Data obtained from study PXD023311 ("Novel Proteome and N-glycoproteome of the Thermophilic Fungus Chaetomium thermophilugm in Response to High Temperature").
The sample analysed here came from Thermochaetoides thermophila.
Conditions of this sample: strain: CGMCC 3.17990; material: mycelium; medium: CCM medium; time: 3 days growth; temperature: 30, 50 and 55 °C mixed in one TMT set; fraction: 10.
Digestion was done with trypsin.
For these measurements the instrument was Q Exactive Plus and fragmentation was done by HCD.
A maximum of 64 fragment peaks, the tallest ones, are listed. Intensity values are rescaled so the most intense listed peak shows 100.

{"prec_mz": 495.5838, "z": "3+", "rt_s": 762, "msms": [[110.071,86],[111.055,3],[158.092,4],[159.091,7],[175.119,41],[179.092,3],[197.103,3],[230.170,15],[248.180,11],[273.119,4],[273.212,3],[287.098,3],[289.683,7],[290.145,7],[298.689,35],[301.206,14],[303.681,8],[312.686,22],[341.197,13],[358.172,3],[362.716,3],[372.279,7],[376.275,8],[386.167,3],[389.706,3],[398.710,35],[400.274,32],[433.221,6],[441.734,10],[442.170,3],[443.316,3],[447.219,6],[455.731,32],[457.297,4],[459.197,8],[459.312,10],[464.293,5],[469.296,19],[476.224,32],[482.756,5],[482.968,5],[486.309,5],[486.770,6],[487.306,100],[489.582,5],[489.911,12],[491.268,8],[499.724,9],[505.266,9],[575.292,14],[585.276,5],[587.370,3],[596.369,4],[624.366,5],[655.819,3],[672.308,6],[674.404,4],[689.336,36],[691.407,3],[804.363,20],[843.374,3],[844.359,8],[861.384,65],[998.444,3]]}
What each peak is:
110.07: Imm-H
158.09: y1-NH3
159.09: Imm-W
175.12: y1
230.17: cleaved tag
273.12: y2-NH3
273.21: a1
287.10: int(GN(deam)N)
290.15: y2
301.21: b1
303.68: b4-H2O++
312.69: b4++
341.20: b5++
372.28: a2
386.17: int(GN(deam)NV)
389.71: b6-H2O++
398.71: b6++
400.27: b2
447.22: b7-NH3++
455.73: b7++
459.20: y3-NH3
459.31: a3
469.30: b3-H2O
476.22: y3
487.31: b3
489.58: p-H2O+++
489.91: p-NH3+++
499.72: y8++
505.27: b8++
575.29: y4
596.37: a4
624.37: b4
655.82: b10++
672.31: y5-NH3
689.34: y5
804.36: y6
843.37: y7-H2O
844.36: y7-NH3
861.38: y7
998.44: y8
Leading candidate: (tmt)-AVSHGN(deam)NVWDR
Conf.: high, 99%
Also possible: none close
PTMs: a TMT 6/10/11-plex tag on the N-terminus and deamidation on N6
Precursor error: -5.1 ppm
Explained intensity: 83%
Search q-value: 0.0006
From protein: Lactoylglutathione lyase (CTHT_0043200, G0SAR3)
Neutral mass: 1483.730 Da
Stretches of unproven order: none